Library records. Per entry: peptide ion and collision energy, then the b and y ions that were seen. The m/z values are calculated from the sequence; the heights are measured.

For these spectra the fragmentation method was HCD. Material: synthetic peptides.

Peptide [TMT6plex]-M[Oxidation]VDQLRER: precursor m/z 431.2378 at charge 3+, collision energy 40
175.119	67	y1
230.635	3	y3++
287.177	6	y4++
304.162	35	y2
351.206	100	y5++
377.206	14	b1
408.720	11	y6++
458.254	25	y7++
460.263	2	y3
476.274	5	b2
573.347	3	y4
591.301	4	b3
701.405	3	y5
719.360	1	b4
816.432	4	y6

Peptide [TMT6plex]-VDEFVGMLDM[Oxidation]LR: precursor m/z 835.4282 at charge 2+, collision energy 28
175.119	24	y1
329.239	47	b1
435.238	72	y3
444.266	100	b2
573.308	41	b3
720.377	28	b4
819.445	46	b5
851.411	25	y7
876.466	15	b6
950.480	12	y8
1007.507	18	b7
1097.548	14	y9
1120.591	17	b8
1226.591	40	y10
1235.618	76	b9
1341.618	20	y11
1495.737	10	b11

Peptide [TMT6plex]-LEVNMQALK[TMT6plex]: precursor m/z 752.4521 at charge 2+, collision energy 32
343.254	68	b1
376.276	100	y1
472.297	100	b2
489.360	46	y2
560.397	47	y3
571.365	48	b3
685.408	48	b4
688.456	34	y4
816.449	31	b5
819.496	30	y5
933.539	51	y6
944.507	49	b6
1015.544	49	b7
1032.607	40	y7
1128.628	39	b8
1161.650	52	y8

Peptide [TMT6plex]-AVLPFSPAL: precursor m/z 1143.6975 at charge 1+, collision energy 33
203.139	1	y2
300.192	17	y3
301.207	20	b1
387.224	10	y4
400.276	67	b2
513.360	100	b3
610.413	4	b4
631.345	15	y6
744.429	7	y7
757.481	19	b5
844.513	28	b6
1012.603	4	b8

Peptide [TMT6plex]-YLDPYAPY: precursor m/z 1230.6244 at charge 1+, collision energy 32
279.134	6	y2
350.171	2	y3
393.234	17	b1
506.318	12	b2
621.345	100	b3
718.397	6	b4
881.461	23	b5
952.498	16	b6

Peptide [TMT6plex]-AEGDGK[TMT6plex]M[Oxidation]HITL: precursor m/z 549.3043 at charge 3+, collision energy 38
132.102	2	y1
233.150	14	y2
301.207	4	b1
346.234	1	y3
430.250	7	b2
483.293	2	y4
487.271	3	b3
494.297	1	y6++
508.792	82	b6++
582.310	100	b7++
602.298	26	b4
650.840	39	b8++
659.320	2	b5
707.382	1	b9++

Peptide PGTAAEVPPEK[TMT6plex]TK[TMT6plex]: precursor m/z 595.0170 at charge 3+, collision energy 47
155.081	100	b2
256.129	69	b3
327.166	25	b4
376.276	30	y1
398.203	10	b5
417.794	13	y3++
477.323	24	y2
482.316	6	y4++
527.246	7	b6
530.842	66	y5++
579.368	54	y6++
628.903	2	y7++
764.461	2	y10++
834.581	6	y3
963.624	3	y4
1060.677	11	y5
1157.729	7	y6

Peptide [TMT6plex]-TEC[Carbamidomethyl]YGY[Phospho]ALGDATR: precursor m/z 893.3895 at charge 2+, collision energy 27
175.119	26	y1
276.167	7	y2
331.218	14	b1
347.204	100	y3
460.260	24	b2
519.252	18	y5
620.291	13	b3
632.336	6	y6
783.354	13	b4
840.376	7	b5
1003.424	12	y9
1154.443	15	b7
1166.488	9	y10
1267.527	14	b8
1324.548	6	b9
1326.518	10	y11
1439.575	48	b10
1455.561	7	y12
1611.660	6	b12

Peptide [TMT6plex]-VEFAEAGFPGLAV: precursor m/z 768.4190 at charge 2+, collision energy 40
118.086	3	y1
189.123	9	y2
302.207	2	y3
329.239	20	b1
456.282	17	y5
458.281	33	b2
605.350	33	b3
676.387	38	b4
805.429	65	b5
876.466	37	b6
933.488	100	b7
1080.556	20	b8
1234.631	3	b10

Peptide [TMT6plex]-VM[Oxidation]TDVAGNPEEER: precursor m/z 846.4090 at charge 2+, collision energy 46
175.119	100	y1
304.162	62	y2
329.239	54	b1
433.204	24	y3
476.274	4	b2
558.252	2	y10++
562.247	2	y4
659.299	34	y5
692.349	17	b4
773.342	7	y6
791.417	5	b5
830.364	10	y7
862.454	2	b6
901.401	11	y8
919.476	4	b7
1000.469	47	y9
1033.519	3	b8
1115.496	35	y10
1216.544	5	y11

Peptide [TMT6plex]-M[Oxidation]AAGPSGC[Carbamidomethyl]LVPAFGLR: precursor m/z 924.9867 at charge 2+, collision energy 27
175.119	33	y1
345.224	14	y3
377.206	51	b1
448.243	36	b2
492.293	8	y4
519.280	57	b3
563.330	4	y5
576.301	33	b4
660.383	100	y6
665.850	3	y13++
736.888	4	y15++
759.451	10	y7
760.386	9	b6
817.408	3	b7
872.535	9	y8
977.438	4	b8
1032.566	4	y9
1089.587	10	y10
1090.522	12	b9
1176.619	3	y11
1189.591	40	b10
1273.672	22	y12
1330.694	34	y13
1401.731	16	y14
1472.768	17	y15

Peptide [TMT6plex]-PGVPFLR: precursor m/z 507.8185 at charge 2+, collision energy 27
175.119	100	y1
288.203	4	y2
384.244	14	b2
483.313	94	b3
532.324	29	y4
631.393	4	y5
688.414	12	y6
727.434	74	b5
840.518	41	b6